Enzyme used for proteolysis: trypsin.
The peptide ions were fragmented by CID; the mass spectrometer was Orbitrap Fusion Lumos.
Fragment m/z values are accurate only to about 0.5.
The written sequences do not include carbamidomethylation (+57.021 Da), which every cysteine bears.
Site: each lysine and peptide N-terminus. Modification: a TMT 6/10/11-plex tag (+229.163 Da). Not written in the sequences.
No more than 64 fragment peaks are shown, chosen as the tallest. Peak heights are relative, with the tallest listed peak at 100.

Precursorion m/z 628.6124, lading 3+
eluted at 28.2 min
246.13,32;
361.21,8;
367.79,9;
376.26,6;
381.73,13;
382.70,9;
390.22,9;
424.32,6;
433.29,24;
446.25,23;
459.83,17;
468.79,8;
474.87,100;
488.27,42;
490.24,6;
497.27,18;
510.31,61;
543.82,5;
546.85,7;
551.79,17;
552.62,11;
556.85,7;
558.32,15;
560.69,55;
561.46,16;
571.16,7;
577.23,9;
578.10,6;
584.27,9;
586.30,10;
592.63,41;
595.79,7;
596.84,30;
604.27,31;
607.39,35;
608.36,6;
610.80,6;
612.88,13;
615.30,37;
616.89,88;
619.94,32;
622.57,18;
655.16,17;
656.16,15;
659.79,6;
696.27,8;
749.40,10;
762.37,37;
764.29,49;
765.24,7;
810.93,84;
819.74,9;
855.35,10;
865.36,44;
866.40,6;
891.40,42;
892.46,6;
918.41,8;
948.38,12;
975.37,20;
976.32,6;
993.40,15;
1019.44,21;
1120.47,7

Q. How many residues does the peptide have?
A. 15 amino acid residues.

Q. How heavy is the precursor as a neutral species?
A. 1882.815 Da, the result of (m/z minus 1.00728) times 3.

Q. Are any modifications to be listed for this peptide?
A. No, none to report.

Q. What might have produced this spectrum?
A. CPAGFEGATCENDAR - 0.99

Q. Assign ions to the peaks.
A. b7++ 474.87 | b13-H2O++ 810.93 | b8++ 510.31 | b9++ 560.69 | y6 764.29 | y7 865.36 | b6 891.40 | b5 or b12++ 762.37 | b4 615.30 | y2 246.13 | y5 604.27 | y7++ 433.29 | b6++ 446.25 | b8 1019.44 | y9-H2O 975.37 | prec-H2O+++ 622.57 | y9++ 497.27 | b9-H2O++ 551.79 | y8-H2O++ 459.83 | b3 558.32 | y9 993.40 | b5++ 381.73 | b7 948.38 | y5-H2O 586.30 | b14++ 855.35 | b13++ 819.74 | b1 390.22 | y8-H2O 918.41 | y3 361.21 | y8++ 468.79 | b11-H2O++ 696.27 | y6 13C 765.24 | b9 1120.47 | b6 13C 892.46 | y7-H2O++ 424.32 | y7 13C 866.40